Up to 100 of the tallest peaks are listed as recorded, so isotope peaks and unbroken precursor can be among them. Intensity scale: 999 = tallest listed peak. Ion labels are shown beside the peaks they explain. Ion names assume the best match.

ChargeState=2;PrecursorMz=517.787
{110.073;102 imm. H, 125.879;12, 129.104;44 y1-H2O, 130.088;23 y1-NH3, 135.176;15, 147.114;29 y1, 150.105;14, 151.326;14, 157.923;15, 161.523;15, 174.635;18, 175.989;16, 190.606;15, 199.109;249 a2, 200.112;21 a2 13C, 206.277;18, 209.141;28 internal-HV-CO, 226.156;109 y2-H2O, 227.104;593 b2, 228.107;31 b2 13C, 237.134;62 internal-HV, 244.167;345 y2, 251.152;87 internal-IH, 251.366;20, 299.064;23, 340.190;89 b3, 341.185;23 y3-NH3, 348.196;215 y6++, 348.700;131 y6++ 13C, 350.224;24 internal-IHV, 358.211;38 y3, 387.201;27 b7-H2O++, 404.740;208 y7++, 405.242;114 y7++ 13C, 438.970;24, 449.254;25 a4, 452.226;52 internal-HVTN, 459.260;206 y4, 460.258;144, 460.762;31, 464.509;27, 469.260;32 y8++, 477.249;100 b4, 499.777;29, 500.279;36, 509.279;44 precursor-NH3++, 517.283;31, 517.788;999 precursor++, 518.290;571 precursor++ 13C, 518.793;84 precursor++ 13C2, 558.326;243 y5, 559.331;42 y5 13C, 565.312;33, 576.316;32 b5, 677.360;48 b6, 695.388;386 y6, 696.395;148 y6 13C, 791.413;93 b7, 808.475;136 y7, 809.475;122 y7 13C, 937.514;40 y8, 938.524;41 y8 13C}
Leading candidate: PEIHVTNPK
ID confidence: 99%
PTMs: none
Theoretical neutral mass: 1033.5556 Da
Share of listed intensity explained: 92%
From protein: SLAM family member 6 (SLAMF6, Q96DU3)
Location: 73-81
Taxon: Homo sapiens
Measured neutral mass: 1033.559 Da
Stretches of unproven order: none

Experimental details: Organism of origin: Homo sapiens. Tandem mass spectra were obtained by HCD.